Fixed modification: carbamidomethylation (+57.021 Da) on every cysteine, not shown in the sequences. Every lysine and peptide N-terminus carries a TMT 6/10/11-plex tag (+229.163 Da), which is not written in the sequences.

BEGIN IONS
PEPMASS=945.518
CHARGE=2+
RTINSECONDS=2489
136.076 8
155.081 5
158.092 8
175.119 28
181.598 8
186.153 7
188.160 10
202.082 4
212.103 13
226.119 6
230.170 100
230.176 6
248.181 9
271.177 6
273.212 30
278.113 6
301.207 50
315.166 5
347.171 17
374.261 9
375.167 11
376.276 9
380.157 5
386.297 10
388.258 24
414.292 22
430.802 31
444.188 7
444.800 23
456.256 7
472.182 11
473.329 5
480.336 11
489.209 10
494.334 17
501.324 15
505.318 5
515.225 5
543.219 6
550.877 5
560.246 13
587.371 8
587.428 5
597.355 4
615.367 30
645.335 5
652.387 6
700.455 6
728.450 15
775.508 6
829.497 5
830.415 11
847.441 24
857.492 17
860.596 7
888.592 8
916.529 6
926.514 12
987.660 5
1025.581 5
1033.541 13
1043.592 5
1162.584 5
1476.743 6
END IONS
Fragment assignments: y1 = 175.119, y8 = 847.441, y10 = 1033.541, y11 = 1162.584, y14 = 1476.743, b1 = 301.207, b2 = 414.292, b3 = 501.324, b4 = 615.367, b5 = 728.450, b6 = 857.492, b8 = 1043.592, y1-NH3 = 158.092, y2-NH3 = 271.177, y4-NH3 = 456.256, y8-NH3 = 830.415, b4-H2O = 597.355, b7-H2O = 926.514, b8-H2O = 1025.581, a1 = 273.212, a2 = 386.297, a3 = 473.329, a4 = 587.371, a5 = 700.455, a6 = 829.497, internal-PG = 155.081, internal-SN = 202.082, internal-PGG = 212.103, internal-YN = 278.113, internal-LSN = 315.166, internal-PGGY = 375.167, internal-PGGYN = 489.209, internal-PGGYNA = 560.246, imm(Y) = 136.076, whole tag = 230.170
Leading candidate: ALSNLESVPGGYNALR
Match confidence: 99%
Modified residues: only the fixed ones; Molecular formula: C80[13C]4H137N22[15N]O26; Calculated mass: 1889.0210 Da; Backbone bonds with an ion: 8 of 15; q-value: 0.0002; Source protein: Ubiquilin-4 (Ubqln4, D4A3P1); Organism: Rattus norvegicus; Measured neutral mass: 1889.021 Da

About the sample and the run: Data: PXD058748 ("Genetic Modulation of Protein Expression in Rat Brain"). Sample from Rattus norvegicus. The sample: material: whole brain. Digest: trypsin. Instrument and fragmentation method: Orbitrap Fusion, HCD.